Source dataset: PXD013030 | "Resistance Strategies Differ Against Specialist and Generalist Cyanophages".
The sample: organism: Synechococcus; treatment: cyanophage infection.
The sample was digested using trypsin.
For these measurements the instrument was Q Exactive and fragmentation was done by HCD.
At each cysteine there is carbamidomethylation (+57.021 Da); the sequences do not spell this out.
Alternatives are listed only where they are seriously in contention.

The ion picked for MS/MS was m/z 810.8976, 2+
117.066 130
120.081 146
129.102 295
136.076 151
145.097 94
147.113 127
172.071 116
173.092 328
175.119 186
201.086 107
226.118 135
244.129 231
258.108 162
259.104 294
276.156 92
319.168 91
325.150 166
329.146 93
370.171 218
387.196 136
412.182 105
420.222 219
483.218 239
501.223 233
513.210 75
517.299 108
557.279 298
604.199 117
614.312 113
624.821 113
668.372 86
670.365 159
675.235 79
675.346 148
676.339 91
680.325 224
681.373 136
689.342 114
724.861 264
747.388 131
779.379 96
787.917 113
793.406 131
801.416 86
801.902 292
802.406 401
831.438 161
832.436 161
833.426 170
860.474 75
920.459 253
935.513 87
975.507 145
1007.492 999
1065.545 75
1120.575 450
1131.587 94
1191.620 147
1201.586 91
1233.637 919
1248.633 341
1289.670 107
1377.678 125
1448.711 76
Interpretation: TAAEGAISSYIHTGSR (very likely, 90%)
Backbone bonds with an ion: 13 of 15 | Neutral mass: 1619.781 Da | Residues the ladder does not order: T1-A2, T13-G14
Peaks accounted for:
117.066 130 n/a
120.081 146 n/a
129.102 295 n/a
136.076 151 imm Y
145.097 94 a2+
147.113 127 n/a
172.071 116 n/a
173.092 328 b2+
175.119 186 y1+
201.086 107 internal AE
226.118 135 b3-H2O+
244.129 231 b3+
258.108 162 internal AEG
259.104 294 n/a
276.156 92 n/a
319.168 91 n/a
325.150 166 n/a
329.146 93 internal AAEG
370.171 218 n/a
387.196 136 n/a
412.182 105 b5-H2O+
420.222 219 y4+
483.218 239 b6-H2O+
501.223 233 n/a
513.210 75 n/a
517.299 108 n/a
557.279 298 y5+
604.199 117 n/a
614.312 113 b7+
624.821 113 y12++
668.372 86 n/a
670.365 159 y6+
675.235 79 n/a
675.346 148 n/a
676.339 91 n/a
680.325 224 b14++
681.373 136 n/a
689.342 114 y13++
724.861 264 y14++
747.388 131 n/a
779.379 96 n/a
787.917 113 n/a
793.406 131 n/a
801.416 86 n/a
801.902 292 precursor-H2O++
802.406 401 precursor-H2O++ isotope
831.438 161 n/a
832.436 161 n/a
833.426 170 y7+
860.474 75 n/a
920.459 253 y8+
935.513 87 n/a
975.507 145 n/a
1007.492 999 y9+
1065.545 75 n/a
1120.575 450 y10+
1131.587 94 n/a
1191.620 147 y11+
1201.586 91 b12+
1233.637 919 n/a
1248.633 341 y12+
1289.670 107 n/a
1377.678 125 y13+
1448.711 76 y14+